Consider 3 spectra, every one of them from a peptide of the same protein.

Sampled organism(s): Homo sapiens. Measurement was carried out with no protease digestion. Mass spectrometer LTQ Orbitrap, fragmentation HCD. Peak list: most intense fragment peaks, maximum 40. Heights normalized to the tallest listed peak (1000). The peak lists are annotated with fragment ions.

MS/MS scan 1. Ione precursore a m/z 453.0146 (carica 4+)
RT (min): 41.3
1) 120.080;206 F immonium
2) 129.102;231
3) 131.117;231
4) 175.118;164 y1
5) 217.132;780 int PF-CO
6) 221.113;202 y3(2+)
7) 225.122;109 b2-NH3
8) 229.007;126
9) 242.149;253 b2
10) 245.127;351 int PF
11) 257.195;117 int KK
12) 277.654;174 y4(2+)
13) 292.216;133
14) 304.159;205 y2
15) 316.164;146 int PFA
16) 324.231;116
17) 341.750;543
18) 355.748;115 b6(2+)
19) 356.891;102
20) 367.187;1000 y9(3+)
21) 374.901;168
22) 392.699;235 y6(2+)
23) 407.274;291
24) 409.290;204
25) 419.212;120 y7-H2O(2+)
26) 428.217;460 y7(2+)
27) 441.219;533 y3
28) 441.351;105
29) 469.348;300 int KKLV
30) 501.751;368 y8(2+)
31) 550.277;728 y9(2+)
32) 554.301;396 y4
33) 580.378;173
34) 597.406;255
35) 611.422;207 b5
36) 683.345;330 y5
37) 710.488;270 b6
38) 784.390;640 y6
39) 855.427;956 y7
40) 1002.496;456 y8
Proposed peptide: LQKKLVPFATELHER (prob. 99%)

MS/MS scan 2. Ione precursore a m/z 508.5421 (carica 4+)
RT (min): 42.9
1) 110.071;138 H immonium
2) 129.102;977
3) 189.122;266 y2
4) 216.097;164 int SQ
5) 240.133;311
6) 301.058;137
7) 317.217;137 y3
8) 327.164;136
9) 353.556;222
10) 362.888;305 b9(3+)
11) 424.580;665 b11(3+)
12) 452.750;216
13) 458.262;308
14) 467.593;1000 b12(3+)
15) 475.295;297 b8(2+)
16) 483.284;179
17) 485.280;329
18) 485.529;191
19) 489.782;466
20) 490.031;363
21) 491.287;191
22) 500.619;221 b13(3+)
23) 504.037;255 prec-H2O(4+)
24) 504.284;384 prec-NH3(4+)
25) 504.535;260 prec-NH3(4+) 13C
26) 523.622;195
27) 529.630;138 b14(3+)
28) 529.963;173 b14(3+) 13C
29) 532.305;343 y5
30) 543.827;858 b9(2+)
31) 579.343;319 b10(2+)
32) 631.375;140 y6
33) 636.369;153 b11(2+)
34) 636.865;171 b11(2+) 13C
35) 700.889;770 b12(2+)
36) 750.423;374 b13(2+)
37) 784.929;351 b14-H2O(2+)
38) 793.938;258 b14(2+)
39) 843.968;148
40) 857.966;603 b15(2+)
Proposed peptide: ELRARLLPHANEVSQKIG (prob. 99%)

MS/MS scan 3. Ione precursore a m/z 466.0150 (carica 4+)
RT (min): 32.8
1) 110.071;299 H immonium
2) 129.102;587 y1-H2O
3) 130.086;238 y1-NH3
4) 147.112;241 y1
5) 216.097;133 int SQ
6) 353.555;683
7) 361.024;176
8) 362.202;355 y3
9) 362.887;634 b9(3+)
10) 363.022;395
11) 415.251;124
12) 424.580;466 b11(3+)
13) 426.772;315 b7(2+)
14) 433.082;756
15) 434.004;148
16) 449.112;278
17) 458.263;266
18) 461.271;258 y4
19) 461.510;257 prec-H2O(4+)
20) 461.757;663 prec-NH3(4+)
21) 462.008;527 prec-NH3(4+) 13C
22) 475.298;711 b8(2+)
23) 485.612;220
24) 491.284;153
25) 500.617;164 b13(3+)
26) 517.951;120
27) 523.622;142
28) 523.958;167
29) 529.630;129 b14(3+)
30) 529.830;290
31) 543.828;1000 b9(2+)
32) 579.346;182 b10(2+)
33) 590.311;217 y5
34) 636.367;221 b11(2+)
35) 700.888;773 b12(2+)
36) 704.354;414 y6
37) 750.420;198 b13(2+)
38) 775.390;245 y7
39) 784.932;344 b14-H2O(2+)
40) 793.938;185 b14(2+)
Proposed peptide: ELRARLLPHANEVSQK (prob. 99%)

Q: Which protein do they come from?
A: Apolipoprotein A-IV (APOA4, P06727).

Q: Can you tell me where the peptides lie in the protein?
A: LQKKLVPFATELHER (76-90), ELRARLLPHANEVSQK (108-123), ELRARLLPHANEVSQKIG (108-125).

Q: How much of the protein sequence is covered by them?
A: Coverage = 33/396 residues = 8%.